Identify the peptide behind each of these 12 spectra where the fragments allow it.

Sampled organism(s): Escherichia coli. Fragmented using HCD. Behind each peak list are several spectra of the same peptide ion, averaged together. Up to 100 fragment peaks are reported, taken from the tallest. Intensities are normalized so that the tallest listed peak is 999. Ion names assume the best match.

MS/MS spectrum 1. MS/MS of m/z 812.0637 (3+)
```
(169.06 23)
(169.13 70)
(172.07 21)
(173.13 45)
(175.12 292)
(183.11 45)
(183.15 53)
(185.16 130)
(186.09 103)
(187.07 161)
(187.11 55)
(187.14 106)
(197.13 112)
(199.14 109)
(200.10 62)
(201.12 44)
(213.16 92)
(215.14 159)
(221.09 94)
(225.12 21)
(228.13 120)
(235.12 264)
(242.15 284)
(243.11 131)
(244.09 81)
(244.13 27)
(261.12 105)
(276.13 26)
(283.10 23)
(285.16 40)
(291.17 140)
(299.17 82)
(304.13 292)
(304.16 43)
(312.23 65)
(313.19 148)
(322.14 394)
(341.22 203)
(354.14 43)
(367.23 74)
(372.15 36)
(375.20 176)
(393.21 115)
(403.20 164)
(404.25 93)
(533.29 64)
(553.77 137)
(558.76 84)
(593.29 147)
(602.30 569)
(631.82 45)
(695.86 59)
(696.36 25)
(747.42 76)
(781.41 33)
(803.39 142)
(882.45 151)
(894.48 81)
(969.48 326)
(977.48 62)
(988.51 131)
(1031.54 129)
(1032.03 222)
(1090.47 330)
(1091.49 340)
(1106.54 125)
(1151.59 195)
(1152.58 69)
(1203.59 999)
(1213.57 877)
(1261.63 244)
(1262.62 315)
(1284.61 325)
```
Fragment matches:
291.17: y3 +GSK
404.25: y4 +I
533.29: y5 +E
747.42: y7 +TI
977.48: y9 +N(deam)D
1262.62: y12 +PST
631.82: y12++
695.86: y13++ +K
894.48: y17++
988.51: y19++ +GM
1032.03: y20++ +S
187.07: b2 +AD
244.09: b3 +G
372.15: b4 +Q
169.06: b2-H2O
354.14: b4-H2O
696.36: y13++ 13C
Peptide call: ADGQSGMNLGLKPSTN(deam)DTIEIGSK
Conf.: 90%
Could also be: none close
Explained intensity: 15%
Bond coverage: 12 of 23

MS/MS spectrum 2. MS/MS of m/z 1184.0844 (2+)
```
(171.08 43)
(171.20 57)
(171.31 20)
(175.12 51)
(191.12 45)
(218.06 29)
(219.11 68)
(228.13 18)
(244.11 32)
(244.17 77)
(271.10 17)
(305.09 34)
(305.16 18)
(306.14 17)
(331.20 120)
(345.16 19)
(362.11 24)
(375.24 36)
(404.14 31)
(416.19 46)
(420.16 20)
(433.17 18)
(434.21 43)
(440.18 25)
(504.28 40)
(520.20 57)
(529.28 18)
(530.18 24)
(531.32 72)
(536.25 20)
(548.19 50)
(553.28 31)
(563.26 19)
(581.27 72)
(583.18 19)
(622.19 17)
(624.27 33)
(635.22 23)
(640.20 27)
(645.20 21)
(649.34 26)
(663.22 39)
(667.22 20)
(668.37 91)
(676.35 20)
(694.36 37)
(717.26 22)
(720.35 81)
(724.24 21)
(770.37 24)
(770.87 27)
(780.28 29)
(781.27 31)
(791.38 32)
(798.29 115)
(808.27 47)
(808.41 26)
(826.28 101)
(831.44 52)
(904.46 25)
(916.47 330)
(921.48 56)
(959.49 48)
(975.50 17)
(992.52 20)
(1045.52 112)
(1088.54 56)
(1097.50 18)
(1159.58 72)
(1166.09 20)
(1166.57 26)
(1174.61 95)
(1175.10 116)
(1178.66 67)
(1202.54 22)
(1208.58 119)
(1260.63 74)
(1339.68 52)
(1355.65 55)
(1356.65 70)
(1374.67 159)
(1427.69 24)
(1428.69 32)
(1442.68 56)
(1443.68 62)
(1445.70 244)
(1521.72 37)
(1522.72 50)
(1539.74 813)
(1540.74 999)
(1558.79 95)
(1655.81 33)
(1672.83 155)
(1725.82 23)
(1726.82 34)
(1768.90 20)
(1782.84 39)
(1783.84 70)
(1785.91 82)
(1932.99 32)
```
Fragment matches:
244.17: y2 +PK
331.20: y3 +S
531.32: y5 +SI
668.37: y6 +H
831.44: y7 +Y
959.49: y8 +Q
1088.54: y9 +E
1159.58: y10 +A
1260.63: y11 +T
1374.67: y12 +N
1445.70: y13 +A
1558.79: y14 +L
219.11: b2 +AF
306.14: b3 +S
434.21: b4 +Q
581.27: b5 +F
694.36: b6 +L
1356.65: y12-H2O
1427.69: y13-H2O
1428.69: y13-NH3
1655.81: y15-H2O
1768.90: y16-H2O
416.19: b4-H2O
563.26: b5-H2O
676.35: b6-H2O
791.38: b7-H2O
904.46: b8-H2O
975.50: b9-H2O
191.12: a2
553.28: a5
Peptide call: AFSQFLN(deam)LANTAEQYHSISPK
Conf.: 99%
Could also be: none close
Explained intensity: 27%
Bond coverage: 17 of 20

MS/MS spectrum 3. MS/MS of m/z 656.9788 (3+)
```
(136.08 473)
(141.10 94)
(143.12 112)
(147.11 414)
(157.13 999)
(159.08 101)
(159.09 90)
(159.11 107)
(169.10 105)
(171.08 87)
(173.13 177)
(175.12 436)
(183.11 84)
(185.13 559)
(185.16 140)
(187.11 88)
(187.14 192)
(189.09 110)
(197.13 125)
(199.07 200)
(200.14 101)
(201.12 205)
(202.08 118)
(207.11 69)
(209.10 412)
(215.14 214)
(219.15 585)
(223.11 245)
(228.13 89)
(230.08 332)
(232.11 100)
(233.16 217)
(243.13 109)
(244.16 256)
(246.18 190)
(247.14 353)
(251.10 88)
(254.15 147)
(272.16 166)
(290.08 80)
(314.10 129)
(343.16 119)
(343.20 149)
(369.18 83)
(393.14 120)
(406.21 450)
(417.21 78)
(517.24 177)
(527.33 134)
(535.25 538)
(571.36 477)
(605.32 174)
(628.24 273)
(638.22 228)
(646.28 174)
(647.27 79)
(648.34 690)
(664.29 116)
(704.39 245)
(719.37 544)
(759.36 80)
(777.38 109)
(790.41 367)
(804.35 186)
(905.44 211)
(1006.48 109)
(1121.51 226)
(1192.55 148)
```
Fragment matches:
147.11: y1 +K
246.18: y2 +V
406.21: y3 +C(cam)
535.25: y4 +E
648.34: y5 +L
719.37: y6 +A
790.41: y7 +A
905.44: y8 +D
1006.48: y9 +T
1121.51: y10 +D
1192.55: y11 +A
185.13: b2 +AL
272.16: b3 +S
664.29: b6 +YNN(deam)
777.38: b7 +I
517.24: y4-H2O
254.15: b3-H2O
417.21: b4-H2O
646.28: b6-H2O
759.36: b7-H2O
157.13: a2
244.16: a3
173.13: int(LS-CO)
183.11: int(LS-H2O)
201.12: int(LS)
202.08: int(NN(deam)-CO)
215.14: int(LE-CO)
223.11: int(SY-CO)
230.08: int(NN(deam))
243.13: int(LE)
251.10: int(SY)
290.08: int(EC(cam))
343.16: int(NN(deam)I)
393.14: int(YNN(deam))
136.08: Imm-Y
647.27: b6-H2O 13C
Peptide call: ALSYNN(deam)IADTDAALEC(cam)VK
Conf.: 55%
Could also be: ALSYN(deam)NIADTDAALEC(cam)VK (45%)

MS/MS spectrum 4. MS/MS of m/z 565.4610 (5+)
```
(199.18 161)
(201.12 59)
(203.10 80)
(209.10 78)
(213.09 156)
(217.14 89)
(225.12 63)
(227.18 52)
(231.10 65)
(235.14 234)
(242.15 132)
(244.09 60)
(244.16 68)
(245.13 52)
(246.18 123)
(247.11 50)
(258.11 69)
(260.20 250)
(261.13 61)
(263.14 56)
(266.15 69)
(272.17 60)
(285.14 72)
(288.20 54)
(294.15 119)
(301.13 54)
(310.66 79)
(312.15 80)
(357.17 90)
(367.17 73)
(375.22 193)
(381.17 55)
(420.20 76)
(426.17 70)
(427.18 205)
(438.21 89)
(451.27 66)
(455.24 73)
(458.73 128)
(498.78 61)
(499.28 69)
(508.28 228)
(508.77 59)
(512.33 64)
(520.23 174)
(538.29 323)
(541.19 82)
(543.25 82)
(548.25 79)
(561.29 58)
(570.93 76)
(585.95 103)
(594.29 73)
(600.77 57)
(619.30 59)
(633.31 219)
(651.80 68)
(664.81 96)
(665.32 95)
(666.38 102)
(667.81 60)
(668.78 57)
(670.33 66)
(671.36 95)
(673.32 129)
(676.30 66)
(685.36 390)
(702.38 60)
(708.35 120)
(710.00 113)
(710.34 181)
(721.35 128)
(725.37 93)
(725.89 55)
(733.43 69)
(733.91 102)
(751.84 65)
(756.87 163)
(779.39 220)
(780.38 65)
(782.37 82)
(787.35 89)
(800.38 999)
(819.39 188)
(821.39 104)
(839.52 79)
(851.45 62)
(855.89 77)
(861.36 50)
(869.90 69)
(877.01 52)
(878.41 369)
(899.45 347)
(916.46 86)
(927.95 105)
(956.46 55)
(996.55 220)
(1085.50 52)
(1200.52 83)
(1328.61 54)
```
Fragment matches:
246.18: y2 +VK
375.22: y3 +E
561.29: y5 +AD
708.35: y6 +F
779.39: y7 +A
916.46: y8 +H
458.73: y8++
594.29: y11++ +GDV
651.80: y12++ +N(deam)
751.84: y14++ +AE
787.35: y15++ +A
855.89: y16++ +H
570.93: y16+++
367.17: b4
438.21: b5 +A
665.32: b7 +QV
420.20: b5-H2O
548.25: b6-H2O
Peptide call: AGHTAQVN(deam)WFHAAEN(deam)GDVHAFADEVK
Conf.: 99%
Could also be: none close
Explained intensity: 16%
Bond coverage: 14 of 25

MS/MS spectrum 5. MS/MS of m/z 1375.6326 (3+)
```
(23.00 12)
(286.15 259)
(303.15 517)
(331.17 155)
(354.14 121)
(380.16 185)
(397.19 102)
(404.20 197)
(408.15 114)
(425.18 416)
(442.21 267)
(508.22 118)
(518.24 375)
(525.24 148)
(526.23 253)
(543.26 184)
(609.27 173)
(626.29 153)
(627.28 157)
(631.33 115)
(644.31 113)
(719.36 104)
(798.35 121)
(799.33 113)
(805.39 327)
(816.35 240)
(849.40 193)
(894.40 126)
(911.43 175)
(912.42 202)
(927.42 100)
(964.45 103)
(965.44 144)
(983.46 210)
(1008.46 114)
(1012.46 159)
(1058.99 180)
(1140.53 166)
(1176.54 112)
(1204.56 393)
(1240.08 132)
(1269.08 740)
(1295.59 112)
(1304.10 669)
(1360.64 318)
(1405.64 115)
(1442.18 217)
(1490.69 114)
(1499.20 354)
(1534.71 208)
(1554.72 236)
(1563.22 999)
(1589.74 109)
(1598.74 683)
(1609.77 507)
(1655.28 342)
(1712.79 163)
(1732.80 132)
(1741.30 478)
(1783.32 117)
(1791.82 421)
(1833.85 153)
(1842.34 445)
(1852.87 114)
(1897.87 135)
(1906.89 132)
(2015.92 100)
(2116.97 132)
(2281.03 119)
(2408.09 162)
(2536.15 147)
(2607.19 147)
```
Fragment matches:
303.15: y2 +HF
404.20: y3 +T
518.24: y4 +N
631.33: y5 +I
849.40: y7 +MS
1012.46: y8 +Y
1609.77: y13
805.39: y13++
1852.87: y15 +NE
2015.92: y16 +Y
1008.46: y16++
2116.97: y17 +T
1058.99: y17++
1140.53: y18++ +Y
2408.09: y20 +GA
1204.56: y20++
1240.08: y21++ +A
2536.15: y22 +G
2607.19: y23 +A
1304.10: y23++
1360.64: y24++ +I
1442.18: y25++ +Y
1499.20: y26++ +N
1534.71: y27++ +A
1563.22: y28++ +G
1598.74: y29++ +A
1655.28: y30++ +L
1712.79: y31++ +D
1741.30: y32++ +G
1791.82: y33++ +T
1842.34: y34++ +T
442.21: b5
543.26: b6 +T
644.31: b7 +T
816.35: b9 +GD
1405.64: b15
1295.59: y23-NH3++
1490.69: y26-NH3++
1554.72: y28-NH3++
1732.80: y32-NH3++
1783.32: y33-NH3++
1833.85: y34-NH3++
1897.87: y35-NH3++
425.18: b5-NH3
525.24: b6-H2O
526.23: b6-NH3
626.29: b7-H2O
627.28: b7-NH3
798.35: b9-H2O
799.33: b9-NH3
911.43: b10-H2O
912.42: b10-NH3
983.46: b11-NH3
Peptide call: AGNAQTTGDLAGANYIAGAGAYTYNEPGRTWYMSINTHF
Conf.: 99%
Could also be: none close
Explained intensity: 81%
Bond coverage: 26 of 38

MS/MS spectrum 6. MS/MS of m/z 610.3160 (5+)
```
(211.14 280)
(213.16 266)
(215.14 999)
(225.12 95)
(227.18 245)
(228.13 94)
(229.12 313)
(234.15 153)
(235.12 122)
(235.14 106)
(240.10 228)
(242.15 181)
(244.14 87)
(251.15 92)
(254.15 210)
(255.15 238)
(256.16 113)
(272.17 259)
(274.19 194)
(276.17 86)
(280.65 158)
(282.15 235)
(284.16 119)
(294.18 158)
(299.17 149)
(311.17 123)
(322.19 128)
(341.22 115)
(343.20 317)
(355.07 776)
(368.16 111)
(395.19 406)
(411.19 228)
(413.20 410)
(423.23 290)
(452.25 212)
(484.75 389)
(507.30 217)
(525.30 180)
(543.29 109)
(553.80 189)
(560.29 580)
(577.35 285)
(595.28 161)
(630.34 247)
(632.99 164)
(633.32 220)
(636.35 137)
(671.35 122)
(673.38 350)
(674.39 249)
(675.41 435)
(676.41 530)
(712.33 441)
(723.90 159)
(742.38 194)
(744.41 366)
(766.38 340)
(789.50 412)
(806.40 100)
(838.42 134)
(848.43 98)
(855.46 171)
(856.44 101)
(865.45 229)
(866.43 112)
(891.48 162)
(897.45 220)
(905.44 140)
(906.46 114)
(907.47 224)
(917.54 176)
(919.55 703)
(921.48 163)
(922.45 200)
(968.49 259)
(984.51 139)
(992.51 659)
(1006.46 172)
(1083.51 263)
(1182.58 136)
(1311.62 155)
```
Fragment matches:
294.18: y2 +FK
452.25: y4 +GT
712.33: y6 +ME
897.45: y8 +GK
968.49: y9 +A
484.75: y9++
1083.51: y10 +D
1182.58: y11 +V
1311.62: y12 +E
256.16: b3 +AAL
276.17: y2-H2O
282.15: y5-H2O++
Peptide call: AALELAEQREKPTWLEVDAGKMEGTFK
Conf.: 90%
Could also be: none close
Explained intensity: 14%
Bond coverage: 9 of 26

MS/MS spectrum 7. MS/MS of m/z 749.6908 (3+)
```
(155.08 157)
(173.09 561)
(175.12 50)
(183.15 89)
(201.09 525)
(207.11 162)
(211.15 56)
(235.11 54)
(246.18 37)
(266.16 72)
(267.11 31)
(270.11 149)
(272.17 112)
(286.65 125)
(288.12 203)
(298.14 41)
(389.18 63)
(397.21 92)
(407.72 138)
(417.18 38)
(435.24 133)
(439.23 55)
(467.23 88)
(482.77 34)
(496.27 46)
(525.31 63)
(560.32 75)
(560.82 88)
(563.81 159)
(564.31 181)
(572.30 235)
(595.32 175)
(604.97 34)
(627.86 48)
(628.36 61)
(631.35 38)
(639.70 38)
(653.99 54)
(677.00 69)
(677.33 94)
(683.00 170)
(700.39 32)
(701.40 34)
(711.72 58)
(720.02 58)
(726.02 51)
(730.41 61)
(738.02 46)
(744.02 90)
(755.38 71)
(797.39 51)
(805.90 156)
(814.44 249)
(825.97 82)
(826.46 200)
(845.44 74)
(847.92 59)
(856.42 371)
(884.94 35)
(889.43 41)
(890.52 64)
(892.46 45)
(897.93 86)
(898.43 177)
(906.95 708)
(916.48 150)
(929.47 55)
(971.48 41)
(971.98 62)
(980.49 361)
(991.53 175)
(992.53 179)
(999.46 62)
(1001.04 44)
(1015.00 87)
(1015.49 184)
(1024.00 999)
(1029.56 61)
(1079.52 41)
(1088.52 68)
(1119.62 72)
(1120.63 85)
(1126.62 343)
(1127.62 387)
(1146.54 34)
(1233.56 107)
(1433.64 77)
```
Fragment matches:
175.12: y1 +R
272.17: y2 +P
435.24: y3 +Y
572.30: y4 +H
286.65: y4++
700.39: y5 +K
814.44: y6 +N
407.72: y6++
929.47: y7 +D
755.38: y11++
805.90: y12++ +T
856.42: y13++ +T
980.49: y15++ +FT
653.99: y15+++
1024.00: y16++ +S
683.00: y16+++
1088.52: y17++ +E
726.02: y17+++
201.09: b2 +AE
288.12: b3 +S
1433.64: b12
847.92: y13-NH3++
971.48: y15-H2O++
971.98: y15-NH3++
1015.00: y16-H2O++
1015.49: y16-NH3++
1079.52: y17-H2O++
270.11: b3-H2O
417.18: b4-H2O
173.09: a2
744.02: p-NH3+++
207.11: int(SF-CO)
235.11: int(SF)
266.16: int(KH)
Peptide call: AESFTTTNRYFDNKHYPR
Conf.: 99%
Could also be: none close
Explained intensity: 52%
Bond coverage: 13 of 17

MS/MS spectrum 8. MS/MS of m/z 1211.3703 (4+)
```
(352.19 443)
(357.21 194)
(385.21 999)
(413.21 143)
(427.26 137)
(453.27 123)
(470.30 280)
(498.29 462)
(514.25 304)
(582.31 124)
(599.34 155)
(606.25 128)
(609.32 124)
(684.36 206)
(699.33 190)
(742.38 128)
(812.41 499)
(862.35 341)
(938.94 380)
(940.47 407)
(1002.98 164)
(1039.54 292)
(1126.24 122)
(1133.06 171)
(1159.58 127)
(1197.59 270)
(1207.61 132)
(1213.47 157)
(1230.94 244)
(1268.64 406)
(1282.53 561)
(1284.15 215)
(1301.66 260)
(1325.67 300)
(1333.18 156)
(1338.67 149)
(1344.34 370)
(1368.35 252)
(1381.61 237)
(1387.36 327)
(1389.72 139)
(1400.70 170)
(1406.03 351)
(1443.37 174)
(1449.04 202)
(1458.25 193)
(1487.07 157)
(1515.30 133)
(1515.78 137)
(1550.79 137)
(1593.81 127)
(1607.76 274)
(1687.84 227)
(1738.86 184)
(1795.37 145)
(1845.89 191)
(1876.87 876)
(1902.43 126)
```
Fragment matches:
862.35: y7
606.25: y10++ +PHD
1282.53: y11 +A
1381.61: y12 +V
1607.76: y14 +LL
1876.87: y17 +PGD
938.94: y17++
1002.98: y18++ +K
1133.06: y20++ +FL
1333.18: y24++
1389.72: y25++ +L
1458.25: y26++ +H
1593.81: y29++ +SAI
1687.84: y31++ +GM
1795.37: y33++ +NT
1845.89: y34++ +T
1230.94: y34+++
1902.43: y35++ +L
1268.64: y35+++
1301.66: y36+++ +V
1344.34: y38+++ +GA
1406.03: y41+++ +GGA
1449.04: y42+++ +E
385.21: b4
498.29: b5 +L
684.36: b7 +EG
812.41: b9 +GA
940.47: b11 +GA
1039.54: b12 +V
609.32: b6-H2O
357.21: a4
470.30: a5
427.26: int(LAEL)
Peptide call: ALAELEGGAGAVLTNTGMSAIHLVTTVFLKPGDLLVAPHDC(cam)YGGSYR
Conf.: 90%
Could also be: none close
Explained intensity: 67%
Bond coverage: 22 of 46

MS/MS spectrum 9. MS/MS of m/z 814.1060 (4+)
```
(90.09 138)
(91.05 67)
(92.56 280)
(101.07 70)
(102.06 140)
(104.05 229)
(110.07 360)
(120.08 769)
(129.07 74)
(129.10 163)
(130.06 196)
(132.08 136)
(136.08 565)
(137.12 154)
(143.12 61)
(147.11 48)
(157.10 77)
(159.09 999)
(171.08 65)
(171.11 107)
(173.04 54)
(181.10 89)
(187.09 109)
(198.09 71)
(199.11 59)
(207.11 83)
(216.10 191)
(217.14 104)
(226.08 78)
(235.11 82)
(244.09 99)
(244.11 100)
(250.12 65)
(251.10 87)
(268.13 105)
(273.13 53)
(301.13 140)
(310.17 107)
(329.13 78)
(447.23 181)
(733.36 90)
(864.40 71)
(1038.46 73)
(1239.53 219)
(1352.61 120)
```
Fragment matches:
147.11: y1 +K
310.17: y2 +Y
447.23: y3 +H
207.11: y5+++ +TA
733.36: y6 +N
864.40: y7 +M
1038.46: y9 +SS
1239.53: y11 +SN
1352.61: y12 +L
129.07: b2 +AG
129.10: y1-H2O
101.07: a2
171.11: int(PT-CO)
181.10: int(PT-H2O)
198.09: int(NT-H2O)
199.11: int(PT)
216.10: int(NT)
226.08: int(NE-H2O)
235.11: int(SF)
244.09: int(NE)
244.11: int(GW)
273.13: int(HY-CO)
301.13: int(HY)
102.06: Imm-E
104.05: Imm-M
110.07: Imm-H
120.08: Imm-F
136.08: Imm-Y
159.09: Imm-W
Peptide call: AGWCADYNEPTSFLNTMLSNSSMNTAHYK
Conf.: 90%
Could also be: none close
Explained intensity: 75%
Bond coverage: 10 of 28

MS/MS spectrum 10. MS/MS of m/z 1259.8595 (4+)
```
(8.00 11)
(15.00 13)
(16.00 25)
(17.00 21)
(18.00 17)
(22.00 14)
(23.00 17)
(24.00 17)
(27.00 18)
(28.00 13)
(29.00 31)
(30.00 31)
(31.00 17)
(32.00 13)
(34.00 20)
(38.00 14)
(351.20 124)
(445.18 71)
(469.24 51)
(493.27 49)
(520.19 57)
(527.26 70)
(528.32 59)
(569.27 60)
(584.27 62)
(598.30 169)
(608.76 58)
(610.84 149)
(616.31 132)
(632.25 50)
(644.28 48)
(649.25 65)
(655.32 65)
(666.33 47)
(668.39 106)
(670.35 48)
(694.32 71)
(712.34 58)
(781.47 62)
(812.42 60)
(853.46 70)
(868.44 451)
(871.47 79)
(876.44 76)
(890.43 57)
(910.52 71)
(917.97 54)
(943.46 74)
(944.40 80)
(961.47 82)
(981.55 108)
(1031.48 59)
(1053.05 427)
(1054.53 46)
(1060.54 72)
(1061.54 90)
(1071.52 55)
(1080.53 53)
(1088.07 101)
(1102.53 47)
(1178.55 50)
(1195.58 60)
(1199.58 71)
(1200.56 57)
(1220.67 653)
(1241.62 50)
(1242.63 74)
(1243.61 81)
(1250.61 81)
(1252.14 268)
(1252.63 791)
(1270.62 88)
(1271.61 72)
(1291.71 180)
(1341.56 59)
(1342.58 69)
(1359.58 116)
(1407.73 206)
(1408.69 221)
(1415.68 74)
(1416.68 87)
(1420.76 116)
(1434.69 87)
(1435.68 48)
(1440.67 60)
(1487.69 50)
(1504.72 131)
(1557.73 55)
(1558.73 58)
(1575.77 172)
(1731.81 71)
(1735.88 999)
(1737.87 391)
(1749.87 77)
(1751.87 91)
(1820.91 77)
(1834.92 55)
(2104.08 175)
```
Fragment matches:
668.39: y6
781.47: y7 +I
910.52: y8 +E
981.55: y9 +A
1220.67: y12 +PAA
610.84: y12++
1291.71: y13 +A
1420.76: y14 +E
1735.88: y17 +PSM
868.44: y17++
917.97: y18++ +V
2104.08: y21 +PAT
1088.07: y22++ +A
1407.73: y29++
469.24: b6
616.31: b7 +F
812.42: b9 +PV
943.46: b10 +M
1071.52: b11 +Q
1199.58: b12 +Q
1270.62: b13 +A
1504.72: b15 +YA
1575.77: b16 +A
1250.61: y26-H2O++
598.30: b7-H2O
1252.63: b13-H2O
1415.68: b14-H2O
1416.68: b14-NH3
1487.69: b15-NH3
1557.73: b16-H2O
1558.73: b16-NH3
1242.63: a13
445.18: int(PSME)
520.19: int(PM(ox)M(ox)Q)
569.27: int(PAQSNA)
655.32: int(PVMQQA)
1243.61: a13 13C
1271.61: b13 13C
Peptide call: AAPAASFPVMQQAYAAPM(ox)M(ox)QQPAQSNAAAPATVPSMEAPAAAEISGHIVR
Conf.: 90%
Could also be: none close
Explained intensity: 59%
Bond coverage: 21 of 49

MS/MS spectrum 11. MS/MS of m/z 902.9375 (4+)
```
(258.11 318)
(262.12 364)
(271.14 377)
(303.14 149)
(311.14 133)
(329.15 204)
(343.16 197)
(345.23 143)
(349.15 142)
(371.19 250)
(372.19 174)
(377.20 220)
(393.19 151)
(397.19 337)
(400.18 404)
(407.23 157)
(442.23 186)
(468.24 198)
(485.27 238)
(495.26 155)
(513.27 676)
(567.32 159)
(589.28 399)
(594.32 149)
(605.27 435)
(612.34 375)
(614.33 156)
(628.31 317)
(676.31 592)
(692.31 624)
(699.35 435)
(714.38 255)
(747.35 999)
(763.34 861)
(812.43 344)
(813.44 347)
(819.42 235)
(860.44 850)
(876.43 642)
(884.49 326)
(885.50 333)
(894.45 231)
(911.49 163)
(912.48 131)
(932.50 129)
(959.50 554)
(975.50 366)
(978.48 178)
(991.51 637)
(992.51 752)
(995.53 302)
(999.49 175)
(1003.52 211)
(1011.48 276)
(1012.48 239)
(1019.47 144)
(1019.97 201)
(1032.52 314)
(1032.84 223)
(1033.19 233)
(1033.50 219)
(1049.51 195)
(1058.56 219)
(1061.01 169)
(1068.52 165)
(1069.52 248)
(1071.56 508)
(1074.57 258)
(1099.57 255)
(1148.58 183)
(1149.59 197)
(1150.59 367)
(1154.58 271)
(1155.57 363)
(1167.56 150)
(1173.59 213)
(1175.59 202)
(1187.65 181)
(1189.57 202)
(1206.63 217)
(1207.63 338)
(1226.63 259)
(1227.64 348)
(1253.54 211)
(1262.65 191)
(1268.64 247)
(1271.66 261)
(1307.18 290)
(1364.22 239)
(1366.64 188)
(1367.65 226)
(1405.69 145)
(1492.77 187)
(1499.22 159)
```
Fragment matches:
393.19: y3 +AM(ox)R
605.27: y5 +PD
303.14: y5++
692.31: y6 +S
763.34: y7 +A
876.43: y8 +I
975.50: y9 +V
1074.57: y10 +V
1499.22: y27++
1032.84: y28+++ +V
271.14: b4
400.18: b5 +E
513.27: b6 +L
612.34: b7 +V
614.33: b18+++
628.31: y6-CH4SO
699.35: y7-CH4SO
812.43: y8-CH4SO
911.49: y9-CH4SO
495.26: b6-H2O
594.32: b7-H2O
912.48: b18-NH3++
372.19: a5
485.27: a6
258.11: int(GAE)
329.15: int(AGAE)
371.19: int(GAEL)
813.44: y8-CH4SO 13C
1033.19: y28+++ 13C
Peptide call: AAGAELVGMEDLADQIKKGEMN(deam)FDVVIASPDAM(ox)R
Conf.: 40%
Could also be: AAGAELVGMEDLADQIKKGEM(ox)N(deam)FDVVIASPDAMR (40%); AAGAELVGM(ox)EDLADQIKKGEMN(deam)FDVVIASPDAMR (10%)

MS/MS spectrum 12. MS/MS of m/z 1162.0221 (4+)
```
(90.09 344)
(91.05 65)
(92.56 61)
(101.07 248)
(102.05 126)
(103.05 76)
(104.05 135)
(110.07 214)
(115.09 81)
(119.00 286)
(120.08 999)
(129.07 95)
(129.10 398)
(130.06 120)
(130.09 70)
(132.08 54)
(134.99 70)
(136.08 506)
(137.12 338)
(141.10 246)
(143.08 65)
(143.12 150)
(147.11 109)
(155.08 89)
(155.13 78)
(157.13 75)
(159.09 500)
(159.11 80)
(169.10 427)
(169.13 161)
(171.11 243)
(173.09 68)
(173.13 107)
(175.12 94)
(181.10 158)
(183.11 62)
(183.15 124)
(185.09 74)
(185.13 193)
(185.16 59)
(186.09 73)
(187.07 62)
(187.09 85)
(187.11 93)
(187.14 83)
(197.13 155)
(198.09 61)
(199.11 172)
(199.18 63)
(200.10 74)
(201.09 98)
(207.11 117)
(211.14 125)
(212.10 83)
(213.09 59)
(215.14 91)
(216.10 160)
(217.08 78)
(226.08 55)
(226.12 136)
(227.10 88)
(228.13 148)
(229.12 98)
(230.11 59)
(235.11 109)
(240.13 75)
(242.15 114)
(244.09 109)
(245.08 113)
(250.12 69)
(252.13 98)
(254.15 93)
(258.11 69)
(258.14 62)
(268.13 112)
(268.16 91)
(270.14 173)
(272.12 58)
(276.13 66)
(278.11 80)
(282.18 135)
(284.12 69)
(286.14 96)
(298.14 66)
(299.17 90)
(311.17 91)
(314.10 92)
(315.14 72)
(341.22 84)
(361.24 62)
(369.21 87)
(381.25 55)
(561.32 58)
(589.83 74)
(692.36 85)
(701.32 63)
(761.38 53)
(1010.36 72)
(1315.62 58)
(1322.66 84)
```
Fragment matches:
147.11: y1 +K
361.24: y3 +TL
561.32: y5 +AE
692.36: y6 +M
1322.66: y12
1315.62: y24++
129.07: b2 +AG
315.14: b3 +W
1010.36: b9
129.10: y1-H2O
130.09: y1-NH3
101.07: a2
268.13: int(PTS-H2O)
286.14: int(PTS)
102.05: Imm-E
104.05: Imm-M
110.07: Imm-H
120.08: Imm-F
136.08: Imm-Y
159.09: Imm-W
Peptide call: AGWCADYNEPTSFLN(deam)TMLSNSSMNTAHYKSPAFDSIMAETLK
Conf.: 35%
Could also be: AGWCADYNEPTSFLNTMLSN(deam)SSMNTAHYKSPAFDSIMAETLK (10%); AGWCADYNEPTSFLNTMLSNSSMN(deam)TAHYKSPAFDSIMAETLK (10%); AGWCADYN(deam)EPTSFLNTMLSNSSMNTAHYKSPAFDSIMAETLK (5%)